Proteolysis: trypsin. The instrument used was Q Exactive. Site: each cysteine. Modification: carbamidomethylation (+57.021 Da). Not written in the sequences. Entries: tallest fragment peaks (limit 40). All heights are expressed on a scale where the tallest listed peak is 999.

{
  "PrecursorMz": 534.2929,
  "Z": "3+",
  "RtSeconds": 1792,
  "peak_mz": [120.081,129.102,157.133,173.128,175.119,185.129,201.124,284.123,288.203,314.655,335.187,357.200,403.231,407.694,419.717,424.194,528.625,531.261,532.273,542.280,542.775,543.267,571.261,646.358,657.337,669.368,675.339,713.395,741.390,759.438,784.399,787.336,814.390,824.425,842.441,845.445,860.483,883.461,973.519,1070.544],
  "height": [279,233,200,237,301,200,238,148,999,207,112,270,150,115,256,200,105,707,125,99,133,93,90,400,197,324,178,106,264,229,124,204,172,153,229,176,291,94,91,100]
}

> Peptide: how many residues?
The peptide has 14 residues.

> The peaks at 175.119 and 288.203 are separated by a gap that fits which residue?
Delta = 113.084; match: leucine or isoleucine (L/I) (residue mass 113.084).

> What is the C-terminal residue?
Residue: arginine (R).

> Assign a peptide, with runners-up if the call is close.
GTDRTPLTLDKDLR
ID confidence: almost certain, 99%

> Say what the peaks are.
y1 175.119; y2 288.203; b6++ 314.655; y3 403.231; p-NH3+++ 528.625; b5 531.261; y5 646.358; b12++ 657.337; y12-NH3++ 713.395; b7 741.390; y6 759.438; b8-H2O 824.425; b8 842.441; y7 860.483; b10 1070.544

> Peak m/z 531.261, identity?
At m/z 531.261: b5, corresponding to the first 5 residues (GTDRT), charge 1+.

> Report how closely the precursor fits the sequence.
The theoretical m/z is 534.2933, which gives an error of -0.7 ppm.

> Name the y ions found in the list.
y1, y2, y3, y5, y6 and y7.

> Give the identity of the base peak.
m/z 288.203 represents y2, namely the last 2 residues (LR), charge 1+.